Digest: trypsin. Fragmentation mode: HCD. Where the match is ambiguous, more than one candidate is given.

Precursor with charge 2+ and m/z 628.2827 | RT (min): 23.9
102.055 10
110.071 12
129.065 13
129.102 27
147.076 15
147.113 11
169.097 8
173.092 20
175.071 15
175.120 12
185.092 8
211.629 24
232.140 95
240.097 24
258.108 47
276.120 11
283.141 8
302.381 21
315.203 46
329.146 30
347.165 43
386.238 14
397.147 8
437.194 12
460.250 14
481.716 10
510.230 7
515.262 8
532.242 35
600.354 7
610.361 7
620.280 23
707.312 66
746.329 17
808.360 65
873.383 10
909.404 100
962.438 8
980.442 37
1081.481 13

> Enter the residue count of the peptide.
12 residues long.

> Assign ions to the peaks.
y1 +R	175.120
y2 +G	232.140
y4 +IN(+0.98)	460.250
y5 +C(+57.02)	620.280
y6 +S	707.312
y7 +T	808.360
y9 +AT	980.442
b2 +SS	175.071
b3 +T	276.120
b9	909.404
y9-H2O	962.438
y9-H2O++	481.716
y10-H2O++	532.242
b3-H2O	258.108
b4-H2O	329.146
a2	147.076
int(TA)	173.092

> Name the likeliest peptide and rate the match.
SSTATTSC(+57.02)IN(+0.98)GR
Match probability: 98%